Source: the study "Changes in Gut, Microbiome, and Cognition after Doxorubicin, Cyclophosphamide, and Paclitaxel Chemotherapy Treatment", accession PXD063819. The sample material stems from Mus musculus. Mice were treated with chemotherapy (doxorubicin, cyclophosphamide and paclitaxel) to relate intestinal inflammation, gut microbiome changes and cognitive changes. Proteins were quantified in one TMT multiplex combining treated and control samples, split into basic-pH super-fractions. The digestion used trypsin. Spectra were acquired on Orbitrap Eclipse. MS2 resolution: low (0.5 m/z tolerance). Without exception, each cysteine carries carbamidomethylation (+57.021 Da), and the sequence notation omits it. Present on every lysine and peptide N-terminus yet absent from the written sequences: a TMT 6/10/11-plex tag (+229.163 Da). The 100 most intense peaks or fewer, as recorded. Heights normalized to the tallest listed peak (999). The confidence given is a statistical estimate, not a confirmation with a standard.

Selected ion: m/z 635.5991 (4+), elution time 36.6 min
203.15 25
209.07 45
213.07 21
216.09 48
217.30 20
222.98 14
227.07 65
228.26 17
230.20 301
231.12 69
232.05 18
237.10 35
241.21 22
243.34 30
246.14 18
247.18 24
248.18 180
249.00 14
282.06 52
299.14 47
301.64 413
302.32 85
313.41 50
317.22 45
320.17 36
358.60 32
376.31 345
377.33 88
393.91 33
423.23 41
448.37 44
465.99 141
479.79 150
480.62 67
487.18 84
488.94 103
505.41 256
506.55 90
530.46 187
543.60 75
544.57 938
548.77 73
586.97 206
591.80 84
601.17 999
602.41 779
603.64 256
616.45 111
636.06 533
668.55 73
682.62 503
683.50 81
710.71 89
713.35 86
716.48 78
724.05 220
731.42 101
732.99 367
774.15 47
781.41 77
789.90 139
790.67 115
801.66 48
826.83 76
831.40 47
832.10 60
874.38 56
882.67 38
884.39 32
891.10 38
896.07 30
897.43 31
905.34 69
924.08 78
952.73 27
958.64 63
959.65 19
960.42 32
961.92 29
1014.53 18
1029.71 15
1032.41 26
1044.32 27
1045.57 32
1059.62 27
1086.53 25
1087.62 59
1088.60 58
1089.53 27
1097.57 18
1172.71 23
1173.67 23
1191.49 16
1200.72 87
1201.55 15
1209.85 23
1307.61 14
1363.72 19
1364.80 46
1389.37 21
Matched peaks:
376.31 → y1+
505.41 → y2+
602.41 → y3+
301.64 → y3++
731.42 → y4+
716.48 → b2+
958.64 → b4+
479.79 → b4++
1087.62 → b5+
544.57 → b5++
1200.72 → b6+
601.17 → b6++
1363.72 → b7+
682.62 → b7++
732.99 → b8++
789.90 → b9++
713.35 → y4-H2O+
724.05 → b8-H2O++
801.66 → a3+
1059.62 → a5+
1172.71 → a6+
377.33 → y1+ iso1
506.55 → y2+ iso1
959.65 → b4+ iso1
1201.55 → b6+ iso1
Candidate peptides:
1. KEIEELYTNTEEPEK, probability 0.99
Mods: only the fixed ones; Formula: C104[13C]12H186N21[15N]3O38; Precursor mass error: -0.0 ppm; Cleavages seen: 11 of 14; Taxon: Mus musculus; Order not fixed by the main ion series: K1-E2, I3-E4, T10-E11